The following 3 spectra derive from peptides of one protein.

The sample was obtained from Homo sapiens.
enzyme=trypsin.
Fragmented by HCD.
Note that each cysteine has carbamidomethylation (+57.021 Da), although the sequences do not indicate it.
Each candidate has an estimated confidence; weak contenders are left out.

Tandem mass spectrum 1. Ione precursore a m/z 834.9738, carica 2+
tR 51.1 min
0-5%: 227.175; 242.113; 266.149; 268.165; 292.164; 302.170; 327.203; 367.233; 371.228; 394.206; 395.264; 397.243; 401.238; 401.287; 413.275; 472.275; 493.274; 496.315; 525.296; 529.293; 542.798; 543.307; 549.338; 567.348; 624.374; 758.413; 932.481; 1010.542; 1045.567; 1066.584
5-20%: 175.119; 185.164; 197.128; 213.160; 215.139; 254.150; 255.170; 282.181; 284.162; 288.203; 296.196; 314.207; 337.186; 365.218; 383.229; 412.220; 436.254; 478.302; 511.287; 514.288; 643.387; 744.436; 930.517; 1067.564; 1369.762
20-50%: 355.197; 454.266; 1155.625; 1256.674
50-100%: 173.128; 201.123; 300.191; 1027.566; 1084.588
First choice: SLVITAGPWTNQLLR
Probability: 0.99
Peak assignments: 1084.588 is y9 | 201.123 is b2 | 1027.566 is y8 | 300.191 is b3 | 173.128 is a2 | 1256.674 is y11 | 1155.625 is y10 | 744.436 is y6 | 643.387 is y5 | 175.119 is y1 | 185.164 is int. LV-CO | 1369.762 is y12 | 282.181 is b3-H2O | 213.160 is int. LV | 296.196 is int. VIT-H2O | 215.139 is int. IT | 288.203 is y2 | 197.128 is int. IT-H2O | 514.288 is y8^2+ | 314.207 is int. VIT | 1067.564 is y9-NH3 | 930.517 is y7 | 496.315 is b5-H2O | 567.348 is b6-H2O | 401.287 is y3 | 413.275 is b4 | 1066.584 is y9-H2O | 624.374 is b7-H2O | 542.798 is y9^2+ | 395.264 is b4-H2O | 227.175 is int. LL | 1010.542 is y8-NH3

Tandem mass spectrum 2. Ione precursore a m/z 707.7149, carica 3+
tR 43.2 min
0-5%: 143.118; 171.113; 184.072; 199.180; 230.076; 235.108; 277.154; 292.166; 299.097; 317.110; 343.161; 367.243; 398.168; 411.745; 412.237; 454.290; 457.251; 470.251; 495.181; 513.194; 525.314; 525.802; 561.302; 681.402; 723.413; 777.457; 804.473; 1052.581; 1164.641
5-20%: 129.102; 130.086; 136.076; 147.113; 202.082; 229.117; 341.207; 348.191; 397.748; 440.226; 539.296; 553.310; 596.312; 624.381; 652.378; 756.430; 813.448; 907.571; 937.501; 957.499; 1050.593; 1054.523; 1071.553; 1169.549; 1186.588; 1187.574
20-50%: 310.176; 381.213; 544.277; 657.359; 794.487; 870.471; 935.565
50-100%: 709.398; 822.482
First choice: LPRGEVGLLDNSGGVIYAYK
Probability: 0.99
Peak assignments: 822.482 is b8 | 709.398 is b7 | 544.277 is y4 | 870.471 is y8 | 657.359 is y5 | 794.487 is a8 | 310.176 is y2 | 381.213 is y3 | 935.565 is b9 | 1050.593 is b10 | 957.499 is y9 | 553.310 is b5 | 652.378 is b6 | 813.448 is y7 | 1169.549 is y11-NH3 | 907.571 is a9 | 147.113 is y1 | 129.102 is y1-H2O | 596.312 is int. PRGEVG | 136.076 is imm Y | 130.086 is y1-NH3 | 1071.553 is y10 | 440.226 is int. PRGE | 229.117 is int. EV | 202.082 is int. NS | 1054.523 is y10-NH3 | 539.296 is int. PRGEV | 756.430 is y6 | 348.191 is int. IYA | 624.381 is a6 | 681.402 is a7 | 143.118 is int. GL-CO | 230.076 is int. DN | 299.097 is int. DNS-H2O | 398.168 is int. YAY | 525.802 is b10^2+ | 411.745 is b8^2+ | 235.108 is int. YA | 277.154 is b5^2+ | 184.072 is int. NS-H2O | 1164.641 is b11 | 292.166 is y2-H2O | 343.161 is int. LDN | 367.243 is b3 | 525.314 is a5 | 804.473 is b8-H2O | 317.110 is int. DNS | 470.251 is y9-H2O^2+ | 171.113 is int. GL

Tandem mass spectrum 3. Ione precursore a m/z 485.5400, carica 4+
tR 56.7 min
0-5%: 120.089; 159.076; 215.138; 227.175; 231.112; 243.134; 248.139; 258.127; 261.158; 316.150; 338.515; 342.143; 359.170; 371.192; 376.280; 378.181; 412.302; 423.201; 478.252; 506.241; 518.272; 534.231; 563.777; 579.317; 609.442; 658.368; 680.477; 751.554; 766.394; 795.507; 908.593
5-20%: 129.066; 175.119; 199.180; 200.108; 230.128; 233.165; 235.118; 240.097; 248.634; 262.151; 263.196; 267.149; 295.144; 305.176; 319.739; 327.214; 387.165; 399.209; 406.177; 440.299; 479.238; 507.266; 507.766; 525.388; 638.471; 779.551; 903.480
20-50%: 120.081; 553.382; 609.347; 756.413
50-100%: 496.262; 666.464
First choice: [+42.0106]-KRILLLEQFFLPHSR
Probability: 0.85
Close rivals: none of these (confidence 0.15)
Peak assignments: 496.262 is y4 | 666.464 is b5 | 120.081 is imm F | 553.382 is b4 | 609.347 is y5 | 756.413 is y6 | 638.471 is a5 | 267.149 is int. FF-CO | 440.299 is b3 | 248.634 is y4^2+ | 779.551 is b6 | 295.144 is int. FF | 525.388 is a4 | 903.480 is y7 | 327.214 is b2 | 399.209 is y3 | 199.180 is int. IL-CO | 235.118 is int. PH | 262.151 is y2 | 233.165 is int. FL-CO | 175.119 is y1 | 507.766 is y8-NH3^2+ | 200.108 is y3^2+ | 305.176 is y5^2+ | 507.266 is y8-H2O^2+ | 479.238 is y4-NH3 | 478.252 is y4-H2O | 227.175 is int. IL | 751.554 is a6 | 215.138 is int. LE-CO | 243.134 is int. LE | 412.302 is a3 | 261.158 is int. FL | 908.593 is b7 | 371.192 is int. LEQ | 423.201 is int. QFF

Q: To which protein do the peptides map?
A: Peroxisomal sarcosine oxidase (PIPOX, Q9P0Z9).

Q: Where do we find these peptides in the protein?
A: KRILLLEQFFLPHSR (31-45), LPRGEVGLLDNSGGVIYAYK (134-153), SLVITAGPWTNQLLR (197-211).

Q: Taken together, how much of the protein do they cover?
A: Together they cover 50 out of 390 residues (13%).